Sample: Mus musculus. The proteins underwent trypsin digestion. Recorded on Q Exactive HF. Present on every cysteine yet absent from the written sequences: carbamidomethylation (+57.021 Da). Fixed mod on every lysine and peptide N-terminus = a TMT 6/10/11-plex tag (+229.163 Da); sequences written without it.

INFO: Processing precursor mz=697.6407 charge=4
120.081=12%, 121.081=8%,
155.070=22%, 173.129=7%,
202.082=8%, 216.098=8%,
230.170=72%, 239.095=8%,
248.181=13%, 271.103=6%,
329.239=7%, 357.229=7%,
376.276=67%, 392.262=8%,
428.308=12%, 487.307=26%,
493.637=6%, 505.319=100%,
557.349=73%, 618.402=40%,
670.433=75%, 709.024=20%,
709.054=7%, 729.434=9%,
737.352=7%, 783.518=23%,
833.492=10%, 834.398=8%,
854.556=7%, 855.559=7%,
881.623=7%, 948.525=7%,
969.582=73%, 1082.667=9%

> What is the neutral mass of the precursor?
From (m/z − 1.00728) × 4 we get 2786.534 Da.

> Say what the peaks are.
202.082 is int NS | 216.098 is int SQ | 230.170 is whole tag | 329.239 is b1 | 376.276 is y1 | 428.308 is b2 | 487.307 is y2-18 | 505.319 is y2 | 557.349 is b3 | 618.402 is y3 | 670.433 is b4 | 729.434 is y4-17 | 783.518 is b5 | 833.492 is y5 | 854.556 is b6 | 855.559 is b6 13C | 948.525 is y6 | 969.582 is b7 | 1082.667 is b8

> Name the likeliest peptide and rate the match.
VVELLADIVQNSSLEDSQIEK
Posterior probability: 0.99

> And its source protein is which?
Cytochrome b-c1 complex subunit 1, mitochondrial (Uqcrc1, Q9CZ13), residues 143 to 163.

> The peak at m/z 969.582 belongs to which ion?
The ion b7 accounts for m/z 969.582: the first 7 residues (VVELLAD), charge 1+.

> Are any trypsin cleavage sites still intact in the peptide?
Zero.

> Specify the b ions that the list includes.
b1, b2, b3, b4, b5, b6, b7 and b8.